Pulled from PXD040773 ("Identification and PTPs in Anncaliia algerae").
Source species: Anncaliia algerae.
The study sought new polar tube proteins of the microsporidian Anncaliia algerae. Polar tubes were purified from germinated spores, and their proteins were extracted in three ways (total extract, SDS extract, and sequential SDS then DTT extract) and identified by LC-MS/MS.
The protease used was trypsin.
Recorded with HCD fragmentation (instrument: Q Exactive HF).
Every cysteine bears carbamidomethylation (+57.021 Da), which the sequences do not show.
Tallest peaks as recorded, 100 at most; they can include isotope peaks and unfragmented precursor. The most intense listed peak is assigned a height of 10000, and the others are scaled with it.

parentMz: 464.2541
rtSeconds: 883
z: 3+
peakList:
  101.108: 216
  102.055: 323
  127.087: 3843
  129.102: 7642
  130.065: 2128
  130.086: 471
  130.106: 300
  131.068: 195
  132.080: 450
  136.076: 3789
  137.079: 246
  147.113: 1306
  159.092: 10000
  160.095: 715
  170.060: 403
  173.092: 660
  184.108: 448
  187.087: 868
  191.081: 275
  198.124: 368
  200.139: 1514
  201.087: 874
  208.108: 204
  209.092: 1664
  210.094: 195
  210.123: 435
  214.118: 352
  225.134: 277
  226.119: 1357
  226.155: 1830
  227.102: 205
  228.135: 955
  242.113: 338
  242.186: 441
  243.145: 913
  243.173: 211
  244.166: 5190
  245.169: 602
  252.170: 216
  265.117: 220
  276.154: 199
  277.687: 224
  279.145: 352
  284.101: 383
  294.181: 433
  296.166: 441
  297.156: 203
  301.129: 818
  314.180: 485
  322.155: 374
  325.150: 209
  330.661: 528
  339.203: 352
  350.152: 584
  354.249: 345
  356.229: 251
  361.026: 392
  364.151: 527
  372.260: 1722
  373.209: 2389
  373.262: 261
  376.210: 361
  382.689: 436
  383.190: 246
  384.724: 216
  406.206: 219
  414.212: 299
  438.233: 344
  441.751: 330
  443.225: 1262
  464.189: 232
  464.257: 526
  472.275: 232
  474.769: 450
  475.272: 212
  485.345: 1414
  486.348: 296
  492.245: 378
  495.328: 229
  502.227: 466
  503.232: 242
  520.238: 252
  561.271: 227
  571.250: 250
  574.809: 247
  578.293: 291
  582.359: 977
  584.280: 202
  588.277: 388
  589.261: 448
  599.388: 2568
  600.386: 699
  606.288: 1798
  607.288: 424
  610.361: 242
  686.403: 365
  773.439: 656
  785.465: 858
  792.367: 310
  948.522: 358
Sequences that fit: {"NKAEYWNIKPK": 0.99}
Modifications: none | Molecular formula: C65H99N17O17 | Monoisotopic mass: 1389.7405 Da | Mass error: -0.0 ppm | Explained intensity: 71% | Species: Anncaliia algerae | Measured neutral mass: 1389.740 Da
Annotated peaks:
- imm(K), 101.11
- imm(E), 102.06
- y1-H2O, 129.10
- y1-NH3, 130.09
- y1-H2O M+1, 130.11
- imm(Y), 136.08
- imm(Y) M+1, 137.08
- y1, 147.11
- imm(W), 159.09
- imm(W) M+1, 160.10
- AE-CO internal, 173.09
- KA internal, 200.14
- AE internal, 201.09
- b2-H2O, 225.13
- b2-NH3, 226.12
- y2-H2O, 226.16
- NI internal, 228.14
- IK internal, 242.19
- b2, 243.15
- y4^2, 243.17
- y2, 244.17
- y2 M+1, 245.17
- b3-NH3, 297.16
- WN internal, 301.13
- b3, 314.18
- YW-CO internal, 322.16
- YW internal, 350.15
- y3-H2O, 354.25
- NIK internal, 356.23
- AEY internal, 364.15
- y3, 372.26
- y3 M+1, 373.26
- y6-NH3^2, 384.72
- WNI internal, 414.21
- b4, 443.23
- parent^3, 464.26
- y7^2, 474.77
- y7^2 M+1, 475.27
- y4, 485.35
- y4 M+1, 486.35
- KAEY internal, 492.25
- y9^2, 574.81
- a5, 578.29
- y5-NH3, 582.36
- b5-H2O, 588.28
- b5-NH3, 589.26
- y5, 599.39
- y5 M+1, 600.39
- b5, 606.29
- b5 M+1, 607.29
- y6, 785.47
- b6, 792.37
- y7, 948.52